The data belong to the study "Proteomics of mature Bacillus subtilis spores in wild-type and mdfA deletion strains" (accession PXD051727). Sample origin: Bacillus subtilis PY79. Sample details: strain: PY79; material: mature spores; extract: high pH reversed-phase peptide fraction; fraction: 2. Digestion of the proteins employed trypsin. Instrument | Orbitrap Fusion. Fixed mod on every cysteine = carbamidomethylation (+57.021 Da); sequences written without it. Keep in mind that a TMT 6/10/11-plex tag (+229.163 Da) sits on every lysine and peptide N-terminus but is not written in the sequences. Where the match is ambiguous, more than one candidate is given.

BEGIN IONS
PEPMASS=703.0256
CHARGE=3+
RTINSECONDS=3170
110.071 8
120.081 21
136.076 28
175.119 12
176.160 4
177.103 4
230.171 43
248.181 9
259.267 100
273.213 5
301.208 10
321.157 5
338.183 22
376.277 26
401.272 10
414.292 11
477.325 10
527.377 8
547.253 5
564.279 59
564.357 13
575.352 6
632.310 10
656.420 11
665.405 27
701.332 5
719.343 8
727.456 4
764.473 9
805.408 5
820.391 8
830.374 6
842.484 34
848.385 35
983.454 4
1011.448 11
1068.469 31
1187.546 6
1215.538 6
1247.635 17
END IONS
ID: DASESEYGFQVTSTK
Estimated probability: 99%
Alternatives: none close
Mods: only the fixed ones
Formula: C86[13C]8H145N19[15N]2O33
Theoretical neutral mass: 2106.0523 Da
Precursor error: +1.3 ppm
Matched intensity: 47%
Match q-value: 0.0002
Species: Bacillus subtilis
Observed mass: 2106.055 Da
Order taken from the database: D1-E4
Peak assignments: 230.17 (cleaved tag) | 848.39 (b6) | 1068.47 (b8) | 136.08 (immonium Y) | 665.41 (y4) | 376.28 (y1) | 120.08 (immonium F) | 564.36 (y3) | 1011.45 (b7) | 477.33 (y2) | 632.31 (b4) | 764.47 (y5) | 719.34 (b5) | 820.39 (a6) | 830.37 (b6-H2O) | 1215.54 (b9) | 1187.55 (a9) | 701.33 (b5-H2O) | 983.45 (a7)
Probable second peptide in the scan: ALLEADPEYR/2 at m/z 703.38, with 175.12 (y1) | 338.18 (y2) | 414.29 (b2) | 527.38 (b3) | 564.28 (y4) | 656.42 (b4) | 727.46 (b5) | 842.48 (b6)